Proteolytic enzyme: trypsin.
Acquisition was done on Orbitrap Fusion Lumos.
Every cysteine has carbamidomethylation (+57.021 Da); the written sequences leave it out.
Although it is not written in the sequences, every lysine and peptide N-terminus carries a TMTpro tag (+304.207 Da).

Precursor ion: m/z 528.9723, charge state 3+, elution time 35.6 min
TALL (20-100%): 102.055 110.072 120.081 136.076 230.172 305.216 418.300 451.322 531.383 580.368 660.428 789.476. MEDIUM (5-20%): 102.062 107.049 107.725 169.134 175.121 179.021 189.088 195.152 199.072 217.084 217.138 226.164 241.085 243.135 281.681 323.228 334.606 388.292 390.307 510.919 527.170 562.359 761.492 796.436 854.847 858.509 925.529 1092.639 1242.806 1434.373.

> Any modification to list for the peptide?
None.

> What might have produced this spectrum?
LLEESEEK, 99%

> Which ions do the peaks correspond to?
immonium E 102.055, internal ES-CO 189.088, internal ES-H2O 199.072, internal ES 217.084, y1(2+) 226.164, internal LE 243.135, y2-H2O(2+) 281.681, intact tag 305.216, a1 390.307, b1 418.300, y1 451.322, b2 531.383, y2-H2O 562.359, y2 580.368, b3 660.428, b4 789.476, y4 796.436

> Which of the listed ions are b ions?
b1, b2, b3 and b4.

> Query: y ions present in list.
y1, y2 and y4.